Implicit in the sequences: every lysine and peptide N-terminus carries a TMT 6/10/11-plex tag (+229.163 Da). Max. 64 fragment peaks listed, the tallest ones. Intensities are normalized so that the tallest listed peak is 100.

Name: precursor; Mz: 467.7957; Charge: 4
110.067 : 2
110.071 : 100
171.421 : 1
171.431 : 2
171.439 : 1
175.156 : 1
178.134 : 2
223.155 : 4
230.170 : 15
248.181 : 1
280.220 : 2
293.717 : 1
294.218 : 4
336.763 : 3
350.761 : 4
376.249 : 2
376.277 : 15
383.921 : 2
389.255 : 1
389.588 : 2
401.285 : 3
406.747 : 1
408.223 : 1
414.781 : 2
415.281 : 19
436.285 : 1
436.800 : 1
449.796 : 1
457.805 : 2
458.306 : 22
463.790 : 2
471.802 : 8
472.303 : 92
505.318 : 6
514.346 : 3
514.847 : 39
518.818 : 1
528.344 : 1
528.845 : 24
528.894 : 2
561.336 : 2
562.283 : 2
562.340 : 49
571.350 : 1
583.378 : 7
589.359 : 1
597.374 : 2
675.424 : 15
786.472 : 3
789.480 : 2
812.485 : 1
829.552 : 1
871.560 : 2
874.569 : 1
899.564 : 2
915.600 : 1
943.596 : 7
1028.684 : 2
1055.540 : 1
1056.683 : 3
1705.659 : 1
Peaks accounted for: y1 at 376.277, y2 at 505.318, y3 at 562.340, y4 at 675.424, y5 at 812.485, y5^2 at 406.747, b1^2 at 294.218, b2^2 at 350.761, b3 at 829.552, b3^2 at 415.281, b4 at 943.596, b4^2 at 472.303, b5 at 1056.683, b5^2 at 528.845, b6^2 at 597.374, b7^3 at 436.285, b4-17^2 at 463.790, a4 at 915.600, a5 at 1028.684, imm. H at 110.071, cleaved tag at 230.170
Assignment: KIENIHIGEK (very strong)
PTMs: only the fixed ones | Formula: C76[13C]12H149N18[15N]3O22 | Explained intensity: 73% | Bonds covered: 9 of 9 | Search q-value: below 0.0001 | Species: Homo sapiens | Neutral mass: 1867.154 Da | Residues whose order the peaks leave open: none

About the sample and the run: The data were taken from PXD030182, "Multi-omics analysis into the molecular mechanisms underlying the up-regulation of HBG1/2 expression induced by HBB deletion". The biological source of the sample is Homo sapiens. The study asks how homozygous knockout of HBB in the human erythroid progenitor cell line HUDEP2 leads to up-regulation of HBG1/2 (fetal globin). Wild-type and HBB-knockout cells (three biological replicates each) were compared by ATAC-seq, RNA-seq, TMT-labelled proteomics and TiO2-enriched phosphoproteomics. The sample: strain: HUDEP2; material: cells; mixed conditions: wild type and HBB knockout. The proteins underwent trypsin digestion. Instrument and fragmentation method: LTQ Orbitrap, HCD.